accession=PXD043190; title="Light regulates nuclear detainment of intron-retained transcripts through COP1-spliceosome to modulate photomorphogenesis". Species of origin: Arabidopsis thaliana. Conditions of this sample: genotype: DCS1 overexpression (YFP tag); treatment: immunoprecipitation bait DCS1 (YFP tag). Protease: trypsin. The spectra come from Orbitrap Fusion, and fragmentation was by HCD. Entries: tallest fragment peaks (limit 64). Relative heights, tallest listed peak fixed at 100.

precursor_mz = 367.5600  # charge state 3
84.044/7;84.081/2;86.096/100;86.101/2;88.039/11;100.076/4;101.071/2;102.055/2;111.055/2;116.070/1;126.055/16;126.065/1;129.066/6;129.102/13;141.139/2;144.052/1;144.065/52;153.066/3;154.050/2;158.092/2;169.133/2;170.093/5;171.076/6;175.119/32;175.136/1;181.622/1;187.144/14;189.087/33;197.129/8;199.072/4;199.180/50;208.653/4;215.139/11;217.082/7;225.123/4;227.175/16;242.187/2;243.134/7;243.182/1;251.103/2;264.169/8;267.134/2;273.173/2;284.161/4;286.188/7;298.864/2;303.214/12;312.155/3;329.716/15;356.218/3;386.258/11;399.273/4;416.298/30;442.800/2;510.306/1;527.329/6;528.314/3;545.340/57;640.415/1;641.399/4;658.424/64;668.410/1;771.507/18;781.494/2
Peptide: SELIIIKER [high]
Mods: none | Formula: C49H89N13O15 | Mass error: -1.8 ppm | Share of listed intensity explained: 68% | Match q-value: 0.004 | Precursor neutral mass: 1099.658 Da | Order taken from the database: S1-E2, I6-E8
Annotation:
84.044/7 [E-H2O immonium];84.081/2 [K-NH3 immonium];86.096/100 [L/I immonium];86.101/2 [n/a];88.039/11 [n/a];100.076/4 [n/a];101.071/2 [n/a];102.055/2 [E immonium];111.055/2 [n/a];116.070/1 [n/a];126.055/16 [n/a];126.065/1 [n/a];129.066/6 [n/a];129.102/13 [n/a];141.139/2 [n/a];144.052/1 [n/a];144.065/52 [n/a];153.066/3 [n/a];154.050/2 [n/a];158.092/2 [y1-NH3];169.133/2 [n/a];170.093/5 [n/a];171.076/6 [n/a];175.119/32 [y1];175.136/1 [n/a];181.622/1 [n/a];187.144/14 [n/a];189.087/33 [a2];197.129/8 [n/a];199.072/4 [b2-H2O];199.180/50 [LI-CO internal];208.653/4 [n/a];215.139/11 [EL-CO internal];217.082/7 [b2];225.123/4 [EL-H2O internal];227.175/16 [LI internal];242.187/2 [IK internal];243.134/7 [EL internal];243.182/1 [n/a];251.103/2 [n/a];264.169/8 [y4-H2O++];267.134/2 [n/a];273.173/2 [y4++];284.161/4 [n/a];286.188/7 [n/a];298.864/2 [n/a];303.214/12 [n/a];312.155/3 [b3-H2O];329.716/15 [y5++];356.218/3 [ELI internal];386.258/11 [y6++];399.273/4 [n/a];416.298/30 [n/a];442.800/2 [y7++];510.306/1 [n/a];527.329/6 [y4-H2O];528.314/3 [y4-NH3];545.340/57 [y4];640.415/1 [y5-H2O];641.399/4 [y5-NH3];658.424/64 [y5];668.410/1 [n/a];771.507/18 [y6];781.494/2 [n/a]